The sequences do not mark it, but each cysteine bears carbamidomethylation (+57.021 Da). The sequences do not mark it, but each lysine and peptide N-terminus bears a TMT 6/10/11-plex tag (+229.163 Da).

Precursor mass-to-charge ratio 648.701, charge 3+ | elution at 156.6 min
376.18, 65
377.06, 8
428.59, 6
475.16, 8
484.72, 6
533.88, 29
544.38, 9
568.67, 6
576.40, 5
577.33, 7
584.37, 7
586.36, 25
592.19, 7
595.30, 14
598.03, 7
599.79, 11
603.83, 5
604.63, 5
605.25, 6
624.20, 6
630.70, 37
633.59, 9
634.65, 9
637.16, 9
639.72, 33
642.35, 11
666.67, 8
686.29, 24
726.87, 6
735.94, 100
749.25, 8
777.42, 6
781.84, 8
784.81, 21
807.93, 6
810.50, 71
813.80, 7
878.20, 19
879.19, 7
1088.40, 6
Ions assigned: 376.18 [y1], 475.16 [y2], 642.35 [y3], 428.59 [y5(2+)], 533.88 [y7(2+)], 584.37 [y8(2+)], 777.42 [b5], 878.20 [b6], 1088.40 [b8], 595.30 [b9(2+)], 624.20 [y3-H2O], 484.72 [y7-H3PO4(2+)], 586.36 [b9-H2O(2+)], 686.29 [b11-H3PO4(2+)], 544.38 [y3-H3PO4 or b8(2+)], 749.25 [y11(2+) or a5], 784.81 [b12(2+) or y12(2+)], 879.19 [b6 isotope]
Candidate: FASEITPITIS[+79.9663]VK (0.95)
Formula: C81[13C]8H149N16[15N]2O27P | Calculated monoisotopic mass: 1943.0786 Da | Explained intensity: 43% | Cleavages seen: 7 of 12 | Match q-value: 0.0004 | Source protein: Acetyl-CoA acetyltransferase, mitochondrial (Acat1, Q8QZT1) | Measured neutral mass: 1943.081 Da | Residues whose order the peaks leave open: F1-I5, P7-I8

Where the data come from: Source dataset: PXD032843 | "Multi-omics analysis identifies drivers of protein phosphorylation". Organism: Mus musculus. Sample conditions: strain: Collaborative Cross strains (mixed in multiplex); material: liver; treatment: fasted 6 hours; extract: Fe-NTA phosphopeptide enrichment; multiplexed samples: male and female mice of 58 Collaborative Cross strains plus pooled reference. Proteins were digested with trypsin. Fragmentation method: CID. Expect fragment mass errors of up to 0.5 m/z.